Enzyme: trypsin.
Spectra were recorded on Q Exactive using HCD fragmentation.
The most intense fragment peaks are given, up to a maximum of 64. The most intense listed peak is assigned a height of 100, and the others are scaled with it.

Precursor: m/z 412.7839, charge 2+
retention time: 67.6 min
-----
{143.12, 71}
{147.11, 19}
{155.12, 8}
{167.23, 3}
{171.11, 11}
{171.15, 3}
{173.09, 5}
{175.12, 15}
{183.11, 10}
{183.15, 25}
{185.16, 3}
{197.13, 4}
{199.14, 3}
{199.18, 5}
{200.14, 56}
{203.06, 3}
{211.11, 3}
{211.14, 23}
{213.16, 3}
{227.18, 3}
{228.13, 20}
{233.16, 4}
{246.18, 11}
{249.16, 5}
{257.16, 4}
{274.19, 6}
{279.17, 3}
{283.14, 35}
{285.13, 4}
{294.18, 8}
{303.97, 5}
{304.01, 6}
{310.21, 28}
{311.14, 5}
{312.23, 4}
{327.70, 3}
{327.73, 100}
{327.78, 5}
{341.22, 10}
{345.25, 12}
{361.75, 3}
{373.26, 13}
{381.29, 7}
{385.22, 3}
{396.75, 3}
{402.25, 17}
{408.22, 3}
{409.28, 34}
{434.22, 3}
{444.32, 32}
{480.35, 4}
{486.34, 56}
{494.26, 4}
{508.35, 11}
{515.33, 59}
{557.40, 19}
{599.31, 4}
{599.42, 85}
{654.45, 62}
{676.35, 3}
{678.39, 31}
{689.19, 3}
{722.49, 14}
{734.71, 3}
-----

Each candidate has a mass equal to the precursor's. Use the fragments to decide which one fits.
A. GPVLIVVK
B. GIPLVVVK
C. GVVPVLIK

B, sequence GIPLVVVK. b and y ions matched in the spectrum: 3 for A, 8 for B and 1 for C.

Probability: 98%
Matched peaks:
143.12,a2
147.11,y1
171.11,b2
246.18,y2
310.21,internal PLV
327.73,y6^2
345.25,y3
409.28,internal PLVV
444.32,y4
508.35,internal PLVVV
557.40,y5
654.45,y6